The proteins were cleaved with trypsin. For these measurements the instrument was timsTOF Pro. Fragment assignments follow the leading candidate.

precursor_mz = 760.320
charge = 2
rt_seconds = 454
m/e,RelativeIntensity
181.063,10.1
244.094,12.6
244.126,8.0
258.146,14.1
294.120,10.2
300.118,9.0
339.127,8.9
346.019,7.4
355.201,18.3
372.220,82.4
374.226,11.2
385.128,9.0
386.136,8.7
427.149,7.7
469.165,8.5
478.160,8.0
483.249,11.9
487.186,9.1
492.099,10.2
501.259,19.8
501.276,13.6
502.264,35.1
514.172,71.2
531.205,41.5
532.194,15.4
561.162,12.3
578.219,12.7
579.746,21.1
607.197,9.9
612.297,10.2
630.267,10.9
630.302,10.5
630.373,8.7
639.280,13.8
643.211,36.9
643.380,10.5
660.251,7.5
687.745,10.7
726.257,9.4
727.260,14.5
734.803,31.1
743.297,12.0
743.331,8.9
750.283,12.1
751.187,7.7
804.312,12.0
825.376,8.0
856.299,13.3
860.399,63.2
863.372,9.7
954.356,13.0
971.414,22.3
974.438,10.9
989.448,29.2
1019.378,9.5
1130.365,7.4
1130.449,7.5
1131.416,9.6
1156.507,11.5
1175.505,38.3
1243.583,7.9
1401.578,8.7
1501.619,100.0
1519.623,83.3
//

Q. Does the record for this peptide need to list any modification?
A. No, none to report.

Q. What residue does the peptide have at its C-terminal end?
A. That is lysine (K).

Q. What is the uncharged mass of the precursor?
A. Neutral mass: 1518.625 Da; formula: (m/z − 1.00728) × 2.

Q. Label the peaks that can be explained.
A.
372.220 y(3) +PQK
501.259 y(4) +E
630.302 y(5) +E
860.399 y(7) +TE
989.448 y(8) +E
1175.505 y(10) +GE
244.094 b(2) +QD
531.205 b(5) +TGE
660.251 b(6) +E
1019.378 b(9) +TEE
258.146 y(2)-NH3
355.201 y(3)-NH3
483.249 y(4)-H2O
612.297 y(5)-H2O
971.414 y(8)-H2O
579.746 y(10)-NH3^2+
630.267 y(11)-NH3^2+
385.128 b(4)-NH3
514.172 b(5)-NH3
643.211 b(6)-NH3
743.297 b(7)-H2O
1131.416 b(10)-NH3

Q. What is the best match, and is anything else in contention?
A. {"QDTGEETEEEPQK": "secure"}

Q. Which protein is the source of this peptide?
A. Protein 4.1 (EPB41L2, A0A3Q1LWK1), residues 878 to 890.

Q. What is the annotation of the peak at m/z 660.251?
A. Ion b(6) is the peak at m/z 660.251: the first 6 residues (QDTGEE), charge 1+.

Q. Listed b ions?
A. b2, b5, b6 and b9.

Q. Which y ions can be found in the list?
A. y3, y4, y5, y7, y8 and y10.